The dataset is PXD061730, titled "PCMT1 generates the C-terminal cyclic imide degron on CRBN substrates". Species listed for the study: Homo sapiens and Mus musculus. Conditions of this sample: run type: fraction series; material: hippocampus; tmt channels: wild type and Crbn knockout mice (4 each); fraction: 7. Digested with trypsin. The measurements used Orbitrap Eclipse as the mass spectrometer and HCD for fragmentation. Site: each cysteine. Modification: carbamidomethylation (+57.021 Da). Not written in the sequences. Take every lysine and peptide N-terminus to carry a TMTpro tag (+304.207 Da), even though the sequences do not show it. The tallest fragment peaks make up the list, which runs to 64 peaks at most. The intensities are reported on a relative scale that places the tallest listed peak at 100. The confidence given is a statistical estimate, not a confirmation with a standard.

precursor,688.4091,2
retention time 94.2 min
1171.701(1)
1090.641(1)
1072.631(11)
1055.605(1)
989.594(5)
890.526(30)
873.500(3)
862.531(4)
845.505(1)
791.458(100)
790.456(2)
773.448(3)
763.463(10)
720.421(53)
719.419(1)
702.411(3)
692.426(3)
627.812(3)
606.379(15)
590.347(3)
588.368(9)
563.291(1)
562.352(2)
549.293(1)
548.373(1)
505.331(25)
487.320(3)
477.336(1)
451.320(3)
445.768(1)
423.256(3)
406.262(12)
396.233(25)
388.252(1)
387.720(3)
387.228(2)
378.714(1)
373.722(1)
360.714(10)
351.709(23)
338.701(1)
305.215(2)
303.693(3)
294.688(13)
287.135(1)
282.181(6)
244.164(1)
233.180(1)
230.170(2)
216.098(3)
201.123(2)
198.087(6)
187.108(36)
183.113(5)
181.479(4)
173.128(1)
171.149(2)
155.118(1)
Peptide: TVTNAVVTVPA [near certain]
Modifications: only the fixed ones | Monoisotopic mass: 1374.8043 Da | Error: -0.5 ppm | Explained intensity: 74% | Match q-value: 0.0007 | Measured neutral mass: 1374.804 Da | Residues the ladder does not order: P10-A11
Fragment assignments:
ion	m/z
int(VT-CO)	173.128
int(VT-H2O)	183.113
y2	187.108
int(TN-H2O)	198.087
int(VT)	201.123
int(TN)	216.098
int(TNA)	287.135
tag ion	305.215
y4	387.228
b1	406.262
a2	477.336
b2-H2O	487.320
b2	505.331
b3-H2O	588.368
b3	606.379
a4	692.426
b4-H2O	702.411
b4	720.421
a5	763.463
b5-H2O	773.448
b5	791.458
a6	862.531
b6-NH3	873.500
b6	890.526
b7	989.594
b8-H2O	1072.631
b8	1090.641
b9-H2O	1171.701